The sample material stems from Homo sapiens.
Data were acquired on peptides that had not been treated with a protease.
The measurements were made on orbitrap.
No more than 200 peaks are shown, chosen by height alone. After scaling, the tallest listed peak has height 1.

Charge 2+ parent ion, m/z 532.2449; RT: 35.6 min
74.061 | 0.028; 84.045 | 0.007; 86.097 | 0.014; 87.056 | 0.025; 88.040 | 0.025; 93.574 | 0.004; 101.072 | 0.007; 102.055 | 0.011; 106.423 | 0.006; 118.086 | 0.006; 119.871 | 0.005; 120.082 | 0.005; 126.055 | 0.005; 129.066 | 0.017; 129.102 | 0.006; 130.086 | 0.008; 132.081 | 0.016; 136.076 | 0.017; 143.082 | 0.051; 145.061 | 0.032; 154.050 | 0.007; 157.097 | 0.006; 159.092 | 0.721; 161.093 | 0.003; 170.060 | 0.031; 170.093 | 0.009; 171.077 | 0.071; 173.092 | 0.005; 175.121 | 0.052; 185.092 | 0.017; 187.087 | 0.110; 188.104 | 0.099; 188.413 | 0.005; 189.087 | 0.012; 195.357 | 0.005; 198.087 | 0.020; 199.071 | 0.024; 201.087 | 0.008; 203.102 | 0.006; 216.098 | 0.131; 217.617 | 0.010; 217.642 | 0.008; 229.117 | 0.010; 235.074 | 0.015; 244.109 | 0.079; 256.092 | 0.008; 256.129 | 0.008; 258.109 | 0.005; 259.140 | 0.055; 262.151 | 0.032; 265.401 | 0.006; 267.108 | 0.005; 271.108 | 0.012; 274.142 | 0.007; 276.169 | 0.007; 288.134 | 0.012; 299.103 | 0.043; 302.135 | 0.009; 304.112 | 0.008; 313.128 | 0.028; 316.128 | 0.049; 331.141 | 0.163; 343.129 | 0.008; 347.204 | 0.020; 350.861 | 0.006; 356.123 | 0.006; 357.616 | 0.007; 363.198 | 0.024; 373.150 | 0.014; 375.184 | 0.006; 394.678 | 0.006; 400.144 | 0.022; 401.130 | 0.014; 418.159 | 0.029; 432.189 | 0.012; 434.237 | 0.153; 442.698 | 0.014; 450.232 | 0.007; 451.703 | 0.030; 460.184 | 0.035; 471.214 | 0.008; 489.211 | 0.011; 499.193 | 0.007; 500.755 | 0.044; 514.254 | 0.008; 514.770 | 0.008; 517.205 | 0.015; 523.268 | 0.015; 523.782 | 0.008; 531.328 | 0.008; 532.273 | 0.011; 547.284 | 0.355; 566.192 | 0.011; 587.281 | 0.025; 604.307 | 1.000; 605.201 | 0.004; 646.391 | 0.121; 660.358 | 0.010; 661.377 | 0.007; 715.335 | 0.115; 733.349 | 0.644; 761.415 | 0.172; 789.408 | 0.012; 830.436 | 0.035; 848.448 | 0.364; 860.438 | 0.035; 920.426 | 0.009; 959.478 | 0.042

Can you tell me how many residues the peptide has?
10 residues in total.

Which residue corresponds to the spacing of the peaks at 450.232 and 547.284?
The gap comes to 97.052. The residue that fits is proline (P), residue mass 97.053.

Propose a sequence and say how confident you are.
SGWEGPSTSR
Chance of being right: 0.99

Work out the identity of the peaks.
imm(T) at 74.06 | imm(E-H2O) at 84.05 | imm(E) at 102.06 | b2 at 145.06 | PS-CO internal at 157.10 | imm(W) at 159.09 | ST-CO internal at 161.09 | ST-H2O internal at 171.08 | y1 at 175.12 | PS internal at 185.09 | ST internal at 189.09 | GW internal at 244.11 | y2 at 262.15 | WE-CO internal at 288.13 | b3-H2O at 313.13 | WE internal at 316.13 | b3 at 331.14 | y3 at 363.20 | GWE internal at 373.15 | a4 at 432.19 | y4 at 450.23 | y8-NH3++ at 451.70 | b4 at 460.18 | a5 at 489.21 | b5-H2O at 499.19 | b5 at 517.21 | y5 at 547.28 | y6-NH3 at 587.28 | y6 at 604.31 | y7-H2O at 715.34 | y7 at 733.35

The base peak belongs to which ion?
That's y6 at m/z 604.307, in other words the last 6 residues (GPSTSR), charge 1+.